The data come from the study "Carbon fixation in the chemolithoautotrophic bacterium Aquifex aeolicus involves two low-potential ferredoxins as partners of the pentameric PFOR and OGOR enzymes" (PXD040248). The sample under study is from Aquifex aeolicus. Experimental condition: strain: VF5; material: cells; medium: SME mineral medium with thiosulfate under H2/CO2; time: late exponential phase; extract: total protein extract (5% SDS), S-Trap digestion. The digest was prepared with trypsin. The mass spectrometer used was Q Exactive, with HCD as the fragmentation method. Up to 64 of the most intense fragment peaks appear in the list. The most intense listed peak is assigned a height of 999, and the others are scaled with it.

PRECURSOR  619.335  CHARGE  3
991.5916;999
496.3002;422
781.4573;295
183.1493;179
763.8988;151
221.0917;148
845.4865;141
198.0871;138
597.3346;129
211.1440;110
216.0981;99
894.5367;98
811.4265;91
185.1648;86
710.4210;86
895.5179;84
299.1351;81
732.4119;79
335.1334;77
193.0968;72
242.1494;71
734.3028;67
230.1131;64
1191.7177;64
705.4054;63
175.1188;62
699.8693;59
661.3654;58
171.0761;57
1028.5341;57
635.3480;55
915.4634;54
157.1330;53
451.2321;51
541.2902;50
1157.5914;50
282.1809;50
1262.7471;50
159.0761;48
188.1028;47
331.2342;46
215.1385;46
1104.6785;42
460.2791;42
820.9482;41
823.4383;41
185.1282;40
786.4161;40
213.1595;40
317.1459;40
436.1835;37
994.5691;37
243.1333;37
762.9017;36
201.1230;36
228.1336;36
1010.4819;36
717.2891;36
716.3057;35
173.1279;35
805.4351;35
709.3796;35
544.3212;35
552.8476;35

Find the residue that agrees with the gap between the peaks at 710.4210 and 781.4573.
It works out to 71.0363, which fits alanine (A) (residue mass 71.0371).

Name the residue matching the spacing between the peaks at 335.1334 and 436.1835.
Gap 101.0501: threonine (T), residue mass 101.0477.

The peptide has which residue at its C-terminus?
Residue: lysine (K).

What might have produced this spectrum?
1. YGNTSAASIPIALHEAIK (confidence 0.99)

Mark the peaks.
331.2342 → y3
460.2791 → y4
597.3346 → y5
710.4210 → y6
781.4573 → y7
894.5367 → y8
991.5916 → y9
496.3002 → y9++
1104.6785 → y10
552.8476 → y10++
1191.7177 → y11
1262.7471 → y12
221.0917 → b2
335.1334 → b3
436.1835 → b4
734.3028 → b8-H2O
193.0968 → a2
157.1330 → int(IA-CO)
159.0761 → int(SA)
173.1279 → int(SI-CO)
183.1493 → int(IP-CO)
185.1282 → int(IA)
188.1028 → int(NT-CO)
198.0871 → int(NT-H2O)
201.1230 → int(SI)
211.1440 → int(IP)
216.0981 → int(NT)
230.1131 → int(SAA)
282.1809 → int(PIA)
317.1459 → int(SAAS)
451.2321 → int(ALHE)
661.3654 → int(PIALHE)

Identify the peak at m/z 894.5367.
Identity of m/z 894.5367: y8 - the last 8 residues (IALHEAIK), charge 1+.